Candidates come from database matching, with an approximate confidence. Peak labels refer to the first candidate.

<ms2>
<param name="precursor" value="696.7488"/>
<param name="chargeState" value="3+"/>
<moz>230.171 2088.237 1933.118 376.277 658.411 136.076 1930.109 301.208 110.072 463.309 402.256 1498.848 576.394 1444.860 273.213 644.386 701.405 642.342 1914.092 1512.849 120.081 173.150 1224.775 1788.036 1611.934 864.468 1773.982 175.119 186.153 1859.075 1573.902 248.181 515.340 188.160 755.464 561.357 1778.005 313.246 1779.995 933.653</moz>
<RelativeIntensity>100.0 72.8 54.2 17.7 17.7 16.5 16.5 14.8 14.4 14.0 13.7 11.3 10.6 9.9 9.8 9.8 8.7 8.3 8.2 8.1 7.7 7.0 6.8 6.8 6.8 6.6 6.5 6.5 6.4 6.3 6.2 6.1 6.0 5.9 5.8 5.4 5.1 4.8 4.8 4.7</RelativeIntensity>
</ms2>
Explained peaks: tag ion (230.171), parent (2088.237), y1 (376.277), Y immonium (136.076), b1 (301.208), y2 (463.309), b2 (402.256), y3 (576.394), y8 (1444.860), a1 (273.213), b4 (644.386), b5 (701.405), b9 (1512.849), y6 (1224.775), y11 (1788.036), b6 (864.468), y9 (1573.902), b3 (515.340), y4 (933.653)
Candidate peptides:
1) [+229.1629]-ATIEGYYQK[+229.1629]LSK[+229.1629] 99%
PTMs: a TMT 6/10/11-plex tag on the N-terminus, a TMT 6/10/11-plex tag on K9 and a TMT 6/10/11-plex tag on K12; Formula: C88[13C]12H161N18[15N]3O26; Calculated monoisotopic mass: 2087.2235 Da; Bonds covered: 10 of 11; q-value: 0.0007; Source protein: Phosphoacetylglucosamine mutase (PGM3, O95394); Location: 178-189; Organism: Homo sapiens

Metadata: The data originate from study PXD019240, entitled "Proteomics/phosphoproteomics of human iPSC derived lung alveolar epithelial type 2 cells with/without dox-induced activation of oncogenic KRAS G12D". Sampled organism(s): Homo sapiens. Proteins were digested with trypsin. These spectra were measured on Q Exactive HF-X. Fragment peaks have been charge-reduced to 1+ wherever their charge could be determined.